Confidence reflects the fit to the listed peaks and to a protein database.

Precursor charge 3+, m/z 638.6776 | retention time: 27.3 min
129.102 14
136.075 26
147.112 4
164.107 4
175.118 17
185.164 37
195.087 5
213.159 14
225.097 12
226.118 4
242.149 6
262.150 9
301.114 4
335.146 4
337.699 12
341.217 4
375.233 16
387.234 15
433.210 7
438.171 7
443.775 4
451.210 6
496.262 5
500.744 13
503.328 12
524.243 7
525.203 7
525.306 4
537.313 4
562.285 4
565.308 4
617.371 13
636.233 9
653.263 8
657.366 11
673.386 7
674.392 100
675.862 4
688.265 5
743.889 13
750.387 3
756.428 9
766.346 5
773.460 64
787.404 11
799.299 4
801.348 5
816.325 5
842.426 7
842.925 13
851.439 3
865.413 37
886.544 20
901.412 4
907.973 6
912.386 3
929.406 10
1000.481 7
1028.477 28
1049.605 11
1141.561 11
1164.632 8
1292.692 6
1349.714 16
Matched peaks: 136.075 is imm Y, 175.118 is y1, 185.164 is a2, 195.087 is internal HG, 213.159 is b2, 225.097 is internal SH, 242.149 is internal LQ, 262.150 is y2, 301.114 is internal GQD, 337.699 is y6^2+, 341.217 is b3, 375.233 is y3, 387.234 is y7^2+, 433.210 is b8^2+, 438.171 is internal HGQD, 443.775 is y8^2+, 503.328 is y4, 525.306 is y9^2+, 537.313 is a5, 565.308 is b5, 617.371 is y5, 657.366 is y6-NH3, 674.392 is y6, 743.889 is y13^2+, 750.387 is b7, 756.428 is y7-NH3, 773.460 is y7, 787.404 is y14^2+, 842.426 is y15-H2O^2+, 842.925 is y15-NH3^2+, 851.439 is y15^2+, 865.413 is b8, 886.544 is y8, 907.973 is y16^2+, 1000.481 is a9, 1028.477 is b9, 1049.605 is y9, 1141.561 is b10, 1164.632 is y10, 1292.692 is y11, 1349.714 is y12
Call: VLQSHGQDYLVGNKLSR, near certain, 99%
PTMs: none; Monoisotopic mass: 1913.0119 Da; Error: -0.5 ppm; Species: Homo sapiens

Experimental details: The sample is from Homo sapiens. Recorded for this sample: clinical group: histologically normal; time: fetal; material: testis; extract: basic reversed-phase peptide fractionation; method: basic reversed-phase fractionation, LTQ Orbitrap Elite; fraction: 29. The protease used was trypsin. Fragmentation method: HCD.